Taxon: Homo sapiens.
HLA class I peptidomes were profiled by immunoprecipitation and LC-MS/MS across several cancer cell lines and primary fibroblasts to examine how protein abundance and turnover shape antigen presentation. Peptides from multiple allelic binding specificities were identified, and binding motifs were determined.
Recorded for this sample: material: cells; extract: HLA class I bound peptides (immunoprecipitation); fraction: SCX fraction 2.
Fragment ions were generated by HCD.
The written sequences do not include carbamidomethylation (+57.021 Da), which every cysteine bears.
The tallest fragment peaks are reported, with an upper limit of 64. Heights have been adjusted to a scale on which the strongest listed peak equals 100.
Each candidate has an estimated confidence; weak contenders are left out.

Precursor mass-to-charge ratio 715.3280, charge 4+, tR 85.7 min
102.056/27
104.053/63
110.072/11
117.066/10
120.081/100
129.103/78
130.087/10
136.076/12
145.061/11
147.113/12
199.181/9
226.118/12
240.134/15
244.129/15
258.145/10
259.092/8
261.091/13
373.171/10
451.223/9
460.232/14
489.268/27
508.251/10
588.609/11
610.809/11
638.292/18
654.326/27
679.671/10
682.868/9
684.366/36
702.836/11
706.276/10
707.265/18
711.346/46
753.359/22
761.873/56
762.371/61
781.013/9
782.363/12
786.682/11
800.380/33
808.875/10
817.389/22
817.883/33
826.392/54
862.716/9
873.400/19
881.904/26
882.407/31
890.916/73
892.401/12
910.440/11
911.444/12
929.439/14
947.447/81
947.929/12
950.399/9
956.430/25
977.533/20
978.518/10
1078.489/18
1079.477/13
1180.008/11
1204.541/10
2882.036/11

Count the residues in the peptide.
26 amino acid residues.

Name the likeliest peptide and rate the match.
GSLDKPDSFMEETNSQDHRPPSGAQK (confidence 0.99)

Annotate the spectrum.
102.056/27 E immonium
104.053/63 M immonium
110.072/11 H immonium
117.066/10 a2
120.081/100 F immonium
129.103/78 y1-H2O
130.087/10 y1-NH3
136.076/12 none
145.061/11 b2
147.113/12 y1
199.181/9 none
226.118/12 none
240.134/15 b3-H2O
244.129/15 int DK
258.145/10 b3
259.092/8 int EE
261.091/13 int ME
373.171/10 b4
451.223/9 none
460.232/14 none
489.268/27 y9++
508.251/10 y14+++
588.609/11 none
610.809/11 y11++
638.292/18 none
654.326/27 y12++
679.671/10 none
682.868/9 none
684.366/36 y7
702.836/11 y13-NH3++
706.276/10 none
707.265/18 none
711.346/46 y13++
753.359/22 y14-NH3++
761.873/56 y14++
762.371/61 y14++ iso1
781.013/9 none
782.363/12 b8-H2O
786.682/11 y21+++
800.380/33 b8
808.875/10 none
817.389/22 y15-H2O++
817.883/33 y15-NH3++
826.392/54 y15++
862.716/9 none
873.400/19 none
881.904/26 y16-H2O++
882.407/31 y16-NH3++
890.916/73 y16++
892.401/12 none
910.440/11 none
911.444/12 none
929.439/14 b9-H2O
947.447/81 b9
947.929/12 y17-NH3++
950.399/9 none
956.430/25 y17++
977.533/20 y9
978.518/10 none
1078.489/18 b10
1079.477/13 none
1180.008/11 none
1204.541/10 none
2882.036/11 none